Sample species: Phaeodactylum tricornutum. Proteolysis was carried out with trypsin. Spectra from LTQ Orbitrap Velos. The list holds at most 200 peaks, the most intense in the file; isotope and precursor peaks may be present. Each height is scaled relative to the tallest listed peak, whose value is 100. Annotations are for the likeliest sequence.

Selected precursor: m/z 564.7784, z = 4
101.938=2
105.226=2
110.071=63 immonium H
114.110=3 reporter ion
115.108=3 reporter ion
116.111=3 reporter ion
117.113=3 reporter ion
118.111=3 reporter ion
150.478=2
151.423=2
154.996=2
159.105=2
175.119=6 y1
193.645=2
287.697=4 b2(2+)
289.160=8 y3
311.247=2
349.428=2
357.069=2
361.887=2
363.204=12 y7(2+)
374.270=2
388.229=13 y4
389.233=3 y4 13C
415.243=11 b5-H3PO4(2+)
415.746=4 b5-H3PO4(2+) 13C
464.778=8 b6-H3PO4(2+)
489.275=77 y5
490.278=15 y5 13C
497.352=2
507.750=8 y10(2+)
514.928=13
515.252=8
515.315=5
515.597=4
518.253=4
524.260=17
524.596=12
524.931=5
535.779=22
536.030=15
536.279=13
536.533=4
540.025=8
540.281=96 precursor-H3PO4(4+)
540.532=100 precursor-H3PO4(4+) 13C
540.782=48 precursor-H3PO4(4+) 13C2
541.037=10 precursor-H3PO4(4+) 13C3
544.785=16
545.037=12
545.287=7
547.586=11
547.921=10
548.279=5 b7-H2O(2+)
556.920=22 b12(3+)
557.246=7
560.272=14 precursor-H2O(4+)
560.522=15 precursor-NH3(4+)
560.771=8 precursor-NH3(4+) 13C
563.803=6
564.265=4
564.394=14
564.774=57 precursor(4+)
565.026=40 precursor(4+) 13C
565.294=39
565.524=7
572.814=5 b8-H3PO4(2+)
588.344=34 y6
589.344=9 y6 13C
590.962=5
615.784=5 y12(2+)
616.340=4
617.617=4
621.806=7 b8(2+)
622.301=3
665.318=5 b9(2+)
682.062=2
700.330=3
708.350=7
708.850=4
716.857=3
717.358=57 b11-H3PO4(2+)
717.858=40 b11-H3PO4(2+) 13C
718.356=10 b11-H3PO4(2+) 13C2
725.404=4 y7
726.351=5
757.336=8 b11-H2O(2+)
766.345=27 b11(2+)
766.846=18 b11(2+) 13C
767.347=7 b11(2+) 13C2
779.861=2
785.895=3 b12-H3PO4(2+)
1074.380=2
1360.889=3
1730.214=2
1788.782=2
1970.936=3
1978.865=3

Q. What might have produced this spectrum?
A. [iTRAQ8plex]-LREGS[Phospho]VSESSDHVTVGGR - 0.99

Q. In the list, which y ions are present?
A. y1, y3, y4, y5, y6, y7, y10 and y12.

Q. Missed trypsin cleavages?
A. The enzyme failed to cut after R2, giving a count of 1.